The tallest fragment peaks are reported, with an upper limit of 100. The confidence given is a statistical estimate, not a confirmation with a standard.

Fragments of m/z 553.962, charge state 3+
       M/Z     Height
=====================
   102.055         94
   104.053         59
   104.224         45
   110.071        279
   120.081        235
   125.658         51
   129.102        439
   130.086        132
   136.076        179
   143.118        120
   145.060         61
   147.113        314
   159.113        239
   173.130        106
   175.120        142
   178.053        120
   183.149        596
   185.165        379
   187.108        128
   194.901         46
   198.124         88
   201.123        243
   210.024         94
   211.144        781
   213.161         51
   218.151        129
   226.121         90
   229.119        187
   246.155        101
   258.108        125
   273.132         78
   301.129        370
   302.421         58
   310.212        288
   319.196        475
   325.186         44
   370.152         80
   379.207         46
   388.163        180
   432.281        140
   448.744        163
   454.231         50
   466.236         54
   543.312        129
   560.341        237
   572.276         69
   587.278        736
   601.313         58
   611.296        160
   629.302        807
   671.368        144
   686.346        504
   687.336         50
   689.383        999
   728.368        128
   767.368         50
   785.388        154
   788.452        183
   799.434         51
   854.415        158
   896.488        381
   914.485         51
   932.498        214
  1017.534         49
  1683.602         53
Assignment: YHSIAGVGSVEQITAK
Assignment confidence: 0.99
Could also be: none
Formula: C73H118N20O24
Calculated monoisotopic mass: 1658.8628 Da
Intensity explained: 56%
Bond coverage: 13 of 15
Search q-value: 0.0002
Measured neutral mass: 1658.864 Da
Peak identities:
147.113,y1
218.151,y2
319.196,y3
432.281,y4
560.341,y5
689.383,y6
788.452,y7
932.498,y9
301.129,b2
388.163,b3
572.276,b5
629.302,b6
728.368,b7
785.388,b8
129.102,y1-18
130.086,y1-17
201.123,y2-17
543.312,y5-17
671.368,y6-18
914.485,y9-18
370.152,b3-18
611.296,b6-18
854.415,b9-18
273.132,a2
145.060,int GS
159.113,int SV-28
187.108,int SV
229.119,int VE
258.108,int EQ
102.055,Imm-E
110.071,Imm-H
136.076,Imm-Y

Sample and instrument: Protease used: trypsin. Mass spectrometer used: Orbitrap Fusion. These are deconvoluted peaks, so an ion of higher charge, the precursor included, can appear at its 1+ m/z.